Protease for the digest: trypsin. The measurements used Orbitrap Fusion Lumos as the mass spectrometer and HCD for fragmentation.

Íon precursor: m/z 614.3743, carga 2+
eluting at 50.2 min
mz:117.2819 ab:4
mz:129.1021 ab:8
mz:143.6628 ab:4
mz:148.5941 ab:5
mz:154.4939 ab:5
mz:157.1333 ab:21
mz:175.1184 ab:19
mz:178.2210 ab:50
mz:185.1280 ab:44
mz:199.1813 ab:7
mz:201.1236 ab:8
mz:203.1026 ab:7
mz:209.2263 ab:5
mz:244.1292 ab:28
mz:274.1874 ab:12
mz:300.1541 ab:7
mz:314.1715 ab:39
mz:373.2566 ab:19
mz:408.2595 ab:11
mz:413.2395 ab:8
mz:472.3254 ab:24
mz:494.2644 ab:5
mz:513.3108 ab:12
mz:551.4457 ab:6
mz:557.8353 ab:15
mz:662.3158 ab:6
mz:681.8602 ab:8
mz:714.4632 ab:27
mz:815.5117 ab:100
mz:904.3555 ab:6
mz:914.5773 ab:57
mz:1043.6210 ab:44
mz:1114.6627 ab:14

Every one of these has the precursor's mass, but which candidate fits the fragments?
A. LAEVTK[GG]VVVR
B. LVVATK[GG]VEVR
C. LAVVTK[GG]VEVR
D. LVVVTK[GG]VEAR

The answer is LAEVTK[GG]VVVR, option A. Matched b and y ions by option: 14 for A, 4 for B, 6 for C and 3 for D.

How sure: 99%
Peak annotations: 175.1184 (y1); 274.1874 (y2); 373.2566 (y3); 472.3254 (y4); 714.4632 (y5); 815.5117 (y6); 408.2595 (y6++); 914.5773 (y7); 1043.6210 (y8); 1114.6627 (y9); 557.8353 (y9++); 185.1280 (b2); 314.1715 (b3); 413.2395 (b4); 513.3108 (y8-H2O++); 157.1333 (a2); 201.1236 (int(VT)); 300.1541 (int(AEV))